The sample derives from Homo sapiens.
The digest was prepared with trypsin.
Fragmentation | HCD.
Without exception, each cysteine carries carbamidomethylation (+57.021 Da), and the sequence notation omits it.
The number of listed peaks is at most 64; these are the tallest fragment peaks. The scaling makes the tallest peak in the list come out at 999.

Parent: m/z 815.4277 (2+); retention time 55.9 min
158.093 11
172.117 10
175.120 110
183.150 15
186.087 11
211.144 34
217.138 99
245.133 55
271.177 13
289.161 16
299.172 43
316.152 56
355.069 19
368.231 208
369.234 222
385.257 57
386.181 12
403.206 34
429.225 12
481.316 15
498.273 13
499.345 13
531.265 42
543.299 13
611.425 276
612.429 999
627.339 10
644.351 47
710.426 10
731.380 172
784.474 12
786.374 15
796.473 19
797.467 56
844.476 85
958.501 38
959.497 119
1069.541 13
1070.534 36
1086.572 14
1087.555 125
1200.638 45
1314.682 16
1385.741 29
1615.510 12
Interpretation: MLANLQN[Deamidated]ISLQNNR, 95%
Source protein: Leucine-rich repeat-containing protein 15 (LRRC15, Q8TF66); Position in protein: 363-376; Stretches of unproven order: M1-L2, N7-I8
Assignments:
175.120  y1
289.161  y2
403.206  y3
531.265  y4
644.351  y5
731.380  y6
959.497  y8
1087.555  y9
1200.638  y10
1314.682  y11
245.133  b2
543.299  b5
158.093  y1-NH3
386.181  y3-NH3
1069.541  y9-H2O
1070.534  y9-NH3
217.138  a2
299.172  int. LAN
316.152  int. N[Deamidated]IS